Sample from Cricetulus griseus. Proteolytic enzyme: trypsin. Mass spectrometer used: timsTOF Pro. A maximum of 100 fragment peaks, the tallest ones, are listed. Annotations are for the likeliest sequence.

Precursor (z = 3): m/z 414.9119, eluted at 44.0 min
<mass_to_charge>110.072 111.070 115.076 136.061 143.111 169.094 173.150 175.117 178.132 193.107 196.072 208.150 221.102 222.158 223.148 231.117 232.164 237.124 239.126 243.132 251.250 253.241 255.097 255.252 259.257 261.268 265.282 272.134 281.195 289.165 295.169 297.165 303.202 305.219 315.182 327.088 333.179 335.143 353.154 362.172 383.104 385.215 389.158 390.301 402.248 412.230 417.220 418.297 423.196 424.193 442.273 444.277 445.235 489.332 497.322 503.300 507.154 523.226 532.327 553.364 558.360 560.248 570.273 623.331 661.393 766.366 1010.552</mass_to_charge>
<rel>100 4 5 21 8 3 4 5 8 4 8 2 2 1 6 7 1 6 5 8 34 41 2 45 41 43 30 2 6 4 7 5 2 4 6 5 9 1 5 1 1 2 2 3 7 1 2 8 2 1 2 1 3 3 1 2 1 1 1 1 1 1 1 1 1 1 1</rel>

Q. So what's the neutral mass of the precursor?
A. The calculation (m/z − 1.00728) × 3 returns 1241.714 Da.

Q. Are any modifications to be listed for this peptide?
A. Yes (a TMTpro tag on the N-terminus).

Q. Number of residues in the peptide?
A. Peptide length = 8 residues.

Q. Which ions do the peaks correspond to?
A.
ion	m/z
immonium H	110.072
y_1	175.117
y_2-NH3	272.134
y_2	289.165
int. NTH-H2O	335.143
int. NTH	353.154
y_3-NH3	385.215
a_1	390.301
y_3	402.248
b_1	418.297
int. ANTH	424.193
b_2	489.332
y_5-NH3	623.331

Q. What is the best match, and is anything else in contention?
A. (tmtpro)-IANTHLNR
Reliability: highly likely, 95%

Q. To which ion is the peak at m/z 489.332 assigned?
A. The ion at m/z 489.332 is b_2, corresponding to the first 2 residues (IA), charge 1+.

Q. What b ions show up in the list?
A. b1 and b2.

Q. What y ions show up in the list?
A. y1, y2 and y3.